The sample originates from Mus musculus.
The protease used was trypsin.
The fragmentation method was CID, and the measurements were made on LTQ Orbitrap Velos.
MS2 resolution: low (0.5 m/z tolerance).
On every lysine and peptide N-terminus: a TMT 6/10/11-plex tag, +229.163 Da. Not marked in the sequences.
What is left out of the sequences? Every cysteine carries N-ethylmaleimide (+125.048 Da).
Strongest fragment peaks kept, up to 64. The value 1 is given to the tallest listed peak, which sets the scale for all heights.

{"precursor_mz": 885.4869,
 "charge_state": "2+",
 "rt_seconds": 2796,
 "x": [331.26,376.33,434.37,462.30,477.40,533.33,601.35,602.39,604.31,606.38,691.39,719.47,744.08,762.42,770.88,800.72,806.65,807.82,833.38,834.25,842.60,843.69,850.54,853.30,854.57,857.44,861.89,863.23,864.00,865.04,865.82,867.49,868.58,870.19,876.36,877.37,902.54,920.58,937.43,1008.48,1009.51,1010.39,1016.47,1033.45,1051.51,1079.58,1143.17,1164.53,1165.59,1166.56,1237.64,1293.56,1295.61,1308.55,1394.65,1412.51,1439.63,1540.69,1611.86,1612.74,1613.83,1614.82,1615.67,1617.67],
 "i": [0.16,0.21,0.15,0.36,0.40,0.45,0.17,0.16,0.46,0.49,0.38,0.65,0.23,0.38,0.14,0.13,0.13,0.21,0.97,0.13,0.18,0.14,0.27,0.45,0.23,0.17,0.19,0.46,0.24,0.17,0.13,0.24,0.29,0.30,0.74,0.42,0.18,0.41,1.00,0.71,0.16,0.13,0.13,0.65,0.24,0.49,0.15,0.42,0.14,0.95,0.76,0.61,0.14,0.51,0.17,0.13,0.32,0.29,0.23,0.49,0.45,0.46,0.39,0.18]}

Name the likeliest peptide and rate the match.
TMAASAASMIETK (confident)

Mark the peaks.
y1+ = 376.33, y2+ = 477.40, y3+ = 606.38, y4+ = 719.47, y5+ = 850.54, y6+ = 937.43, y7+ = 1008.48, y8+ = 1079.58, y9+ = 1166.56, y10+ = 1237.64, y11+ = 1308.55, y12+ = 1439.63, b1+ = 331.26, b2+ = 462.30, b3+ = 533.33, b4+ = 604.31, b5+ = 691.39, b6+ = 762.42, b7+ = 833.38, b8+ = 920.58, b9+ = 1051.51, b10+ = 1164.53, b11+ = 1293.56, b12+ = 1394.65, b9-H2O+ = 1033.45, a2+ = 434.37, precursor-H2O++ = 876.36, b7+ isotope = 834.25, y7+ isotope = 1009.51, b10+ isotope = 1165.59